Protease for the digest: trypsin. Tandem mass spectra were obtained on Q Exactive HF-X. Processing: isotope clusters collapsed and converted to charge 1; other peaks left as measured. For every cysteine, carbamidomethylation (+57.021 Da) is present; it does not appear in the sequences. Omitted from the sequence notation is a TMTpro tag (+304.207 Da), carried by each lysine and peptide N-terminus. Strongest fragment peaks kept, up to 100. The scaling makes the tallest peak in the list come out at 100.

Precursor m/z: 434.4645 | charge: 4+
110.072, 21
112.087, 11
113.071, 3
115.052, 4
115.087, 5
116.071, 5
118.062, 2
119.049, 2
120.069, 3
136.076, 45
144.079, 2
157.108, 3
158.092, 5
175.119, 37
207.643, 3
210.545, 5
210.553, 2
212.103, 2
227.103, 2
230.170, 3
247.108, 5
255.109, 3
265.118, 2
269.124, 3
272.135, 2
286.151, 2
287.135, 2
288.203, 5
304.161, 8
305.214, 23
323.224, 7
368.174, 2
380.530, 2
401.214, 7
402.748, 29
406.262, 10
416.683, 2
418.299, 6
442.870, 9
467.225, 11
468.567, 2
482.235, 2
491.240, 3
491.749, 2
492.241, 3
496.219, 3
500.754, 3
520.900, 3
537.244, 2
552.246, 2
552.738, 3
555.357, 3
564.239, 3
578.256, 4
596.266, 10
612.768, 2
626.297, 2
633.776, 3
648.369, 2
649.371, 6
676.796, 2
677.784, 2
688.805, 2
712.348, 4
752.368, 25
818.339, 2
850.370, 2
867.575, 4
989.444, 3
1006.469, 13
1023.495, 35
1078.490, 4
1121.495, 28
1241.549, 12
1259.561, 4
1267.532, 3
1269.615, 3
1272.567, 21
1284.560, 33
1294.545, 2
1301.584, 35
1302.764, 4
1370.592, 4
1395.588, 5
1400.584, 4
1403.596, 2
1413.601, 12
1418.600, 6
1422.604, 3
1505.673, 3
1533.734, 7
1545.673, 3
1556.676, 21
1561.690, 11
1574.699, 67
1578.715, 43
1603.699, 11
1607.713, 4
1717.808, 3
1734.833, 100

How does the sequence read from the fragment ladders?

Given a precursor m/z of 434.4645 and a charge of 4+, the neutral mass equals 1733.829 Da.

The y ions, taken from the C-terminus, build up from water plus a proton (19.018):
y1 175.119: +156.101 = R
y2 304.161: +129.042 = E
y3 467.225: +163.064 = Y
y4 596.266: +129.041 = E
y5 752.368: +156.102 = R
y7 1023.495: +271.127 = a gap consistent with D + R
y9 1301.584: +278.089 = a gap consistent with D + Y, or F + M, or M + M(+15.99)
How far from the last y ion to MH+? 433.25 = E with the terminal +304.21

Reading, N- to C-terminus: E[278.089][271.127]REYER (unresolved stretches are given as masses).

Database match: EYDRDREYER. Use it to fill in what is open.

YD accounts for the 278.089 gap (calc. 278.090).
RD accounts for the 271.127 gap (calc. 271.128).
Calculated mass 1733.829 Da; observed 1733.829 Da.

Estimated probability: 0.99
Matched peaks:
| m/z | ion |
|---|---|
| 1734.833 | p |
| 136.076 | Y immonium |
| 175.119 | y1 |
| 1301.584 | y9 |
| 1023.495 | y7 |
| 1284.560 | y9-NH3 |
| 1121.495 | y8-NH3 |
| 752.368 | y5 |
| 305.214 | cleaved tag |
| 1006.469 | y7-NH3 |
| 467.225 | y3 |
| 112.087 | R-NH3 immonium |
| 596.266 | y4 |
| 406.262 | a1 |
| 304.161 | y2 |
| 158.092 | y1-NH3 |
| 578.256 | y4-H2O |
| 712.348 | b3 |
| 157.108 | y1-H2O |
| 492.241 | b5++ |
| 564.239 | int(DREY) |
| 286.151 | y2-H2O |
| 287.135 | y2-NH3 |
| 626.297 | b7-NH3++ |
| 380.530 | b6+++ |
| 850.370 | y6-NH3 |
| 368.174 | y5-NH3++ |